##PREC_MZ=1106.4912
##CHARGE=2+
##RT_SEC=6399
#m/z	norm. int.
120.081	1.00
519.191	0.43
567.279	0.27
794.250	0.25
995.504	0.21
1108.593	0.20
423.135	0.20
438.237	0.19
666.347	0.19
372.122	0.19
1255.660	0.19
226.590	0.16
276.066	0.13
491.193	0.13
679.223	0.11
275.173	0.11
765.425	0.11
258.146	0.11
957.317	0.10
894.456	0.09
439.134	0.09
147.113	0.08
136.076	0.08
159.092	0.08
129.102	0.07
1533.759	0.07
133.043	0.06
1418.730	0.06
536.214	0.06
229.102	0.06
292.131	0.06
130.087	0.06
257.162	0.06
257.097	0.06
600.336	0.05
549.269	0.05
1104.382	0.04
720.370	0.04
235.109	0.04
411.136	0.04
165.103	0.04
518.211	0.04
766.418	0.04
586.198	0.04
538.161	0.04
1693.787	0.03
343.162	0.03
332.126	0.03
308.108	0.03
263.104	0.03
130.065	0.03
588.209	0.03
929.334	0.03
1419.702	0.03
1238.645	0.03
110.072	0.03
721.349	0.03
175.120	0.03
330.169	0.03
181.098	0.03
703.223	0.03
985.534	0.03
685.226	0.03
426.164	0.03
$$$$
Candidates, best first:
* C(+39.99)LDFC(+57.02)DYFLTEVVEYQK | 0.75
What each peak is:
ion	m/z
imm(F)	120.081
y1-H2O	129.102
y1-NH3	130.087
imm(C(cam))	133.043
imm(Y)	136.076
y1	147.113
a2	229.102
int. DF-CO	235.109
b2	257.097
y2-H2O	257.162
y2-NH3	258.146
int. DF	263.104
y2	275.173
int. C(+57.02)D	276.066
int. YQ	292.131
int. FC(+57.02)	308.108
int. TEV	330.169
b3	372.122
int. DFC(+57.02)	423.135
int. DYF	426.164
y3	438.237
b4	519.191
int. DFC(+57.02)D	538.161
y4-H2O	549.269
y4	567.279
int. FC(+57.02)DY	586.198
y5	666.347
b5	679.223
y6	765.425
b6	794.250
y7	894.456
b7	957.317
y8	995.504
b8	1104.382
y9	1108.593
y10-NH3	1238.645
y10	1255.660
y11	1418.730
y12	1533.759
y13	1693.787

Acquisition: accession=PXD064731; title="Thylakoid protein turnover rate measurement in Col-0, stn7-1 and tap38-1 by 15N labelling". The biological material was derived from Arabidopsis thaliana. The proteins underwent trypsin digestion. The measurements used Orbitrap Exploris 240 as the mass spectrometer and HCD for fragmentation.